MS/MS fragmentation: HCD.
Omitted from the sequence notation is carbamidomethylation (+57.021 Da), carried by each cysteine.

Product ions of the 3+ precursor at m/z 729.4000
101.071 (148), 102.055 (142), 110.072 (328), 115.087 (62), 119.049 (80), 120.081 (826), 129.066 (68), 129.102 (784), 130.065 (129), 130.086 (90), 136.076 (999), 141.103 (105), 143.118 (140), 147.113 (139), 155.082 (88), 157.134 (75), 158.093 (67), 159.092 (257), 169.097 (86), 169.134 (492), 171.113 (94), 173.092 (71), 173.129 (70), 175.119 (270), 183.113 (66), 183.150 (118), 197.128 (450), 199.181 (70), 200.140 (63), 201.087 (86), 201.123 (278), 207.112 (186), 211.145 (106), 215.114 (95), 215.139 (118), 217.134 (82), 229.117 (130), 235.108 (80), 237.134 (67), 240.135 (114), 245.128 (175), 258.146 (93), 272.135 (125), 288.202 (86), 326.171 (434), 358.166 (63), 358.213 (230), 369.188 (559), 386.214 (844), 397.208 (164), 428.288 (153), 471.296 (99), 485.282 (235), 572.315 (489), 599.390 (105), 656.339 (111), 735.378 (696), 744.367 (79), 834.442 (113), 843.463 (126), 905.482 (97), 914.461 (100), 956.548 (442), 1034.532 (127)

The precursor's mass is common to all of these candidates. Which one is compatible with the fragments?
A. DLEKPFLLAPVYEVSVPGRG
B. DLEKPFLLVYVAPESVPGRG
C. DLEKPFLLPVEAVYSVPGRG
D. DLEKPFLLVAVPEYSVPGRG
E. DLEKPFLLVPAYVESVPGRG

Candidate C: DLEKPFLLPVEAVYSVPGRG. Totals of matched b and y ions: 7 for A, 7 for B, 11 for C, 8 for D and 8 for E.

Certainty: 0.99
Ions assigned:
- 386.214: y4
- 485.282: y5
- 572.315: y6
- 735.378: y7
- 834.442: y8
- 905.482: y9
- 1034.532: y10
- 229.117: b2
- 358.166: b3
- 843.463: b7
- 956.548: b8
- 215.114: y2-17
- 272.135: y3-17
- 369.188: y4-17
- 201.123: a2
- 143.118: internal AV-28
- 155.082: internal PG
- 169.134: internal PV-28
- 171.113: internal AV
- 173.092: internal EA-28
- 183.150: internal LP-28
- 197.128: internal PV
- 201.087: internal EA
- 211.145: internal LP
- 217.134: internal PF-28
- 240.135: internal EK-18
- 245.128: internal PF
- 258.146: internal EK
- 326.171: internal PVE
- 358.213: internal PFL
- 397.208: internal PVEA
- 471.296: internal PFLL
- 102.055: immonium E
- 120.081: immonium F
- 136.076: immonium Y